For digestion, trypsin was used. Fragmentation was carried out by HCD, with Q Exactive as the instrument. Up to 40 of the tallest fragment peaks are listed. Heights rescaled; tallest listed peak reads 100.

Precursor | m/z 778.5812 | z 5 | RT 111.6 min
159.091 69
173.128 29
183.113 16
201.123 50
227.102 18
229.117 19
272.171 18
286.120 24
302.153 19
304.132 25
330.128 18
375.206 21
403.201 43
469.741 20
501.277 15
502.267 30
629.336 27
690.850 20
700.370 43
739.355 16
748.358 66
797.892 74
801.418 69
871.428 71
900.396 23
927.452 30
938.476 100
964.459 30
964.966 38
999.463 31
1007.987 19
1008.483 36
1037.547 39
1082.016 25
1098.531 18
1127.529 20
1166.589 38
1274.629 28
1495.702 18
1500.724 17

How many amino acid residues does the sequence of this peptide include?
A total of 34 residues.

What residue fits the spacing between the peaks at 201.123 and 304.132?
A difference of 103.009 is observed; it matches cysteine (C), residue mass 103.009.

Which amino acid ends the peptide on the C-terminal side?
That is arginine (R).

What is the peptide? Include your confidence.
VTCVVVDISKDDPEVQFSWFVDDVEVHTAQTQPR
Reliability: 99%

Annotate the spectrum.
272.171 y2 | 501.277 y4 | 629.336 y5 | 700.370 y6 | 801.418 y7 | 938.476 y8 | 469.741 y8++ | 1037.547 y9 | 1166.589 y10 | 690.850 y12++ | 1495.702 y13 | 748.358 y13++ | 797.892 y14++ | 871.428 y15++ | 964.459 y16++ | 1007.987 y17++ | 201.123 b2 | 304.132 b3 | 403.201 b4 | 502.267 b5 | 1274.629 b12 | 1500.724 b14 | 739.355 y13-H2O++ | 999.463 y17-NH3++ | 183.113 b2-H2O | 286.120 b3-H2O | 173.128 a2 | 375.206 a4 | 227.102 PE internal | 229.117 DI internal | 302.153 CVV internal | 330.128 VDD internal | 159.091 immonium W | 964.966 y16++ M+1 | 1008.483 y17++ M+1

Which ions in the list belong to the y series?
y2, y4, y5, y6, y7, y8, y9, y10, y12, y13, y14, y15, y16 and y17.

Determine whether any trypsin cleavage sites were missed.
The peptide has 1, after K10.

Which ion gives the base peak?
m/z 938.476 is assigned as y8, that is, the last 8 residues (HTAQTQPR), charge 1+.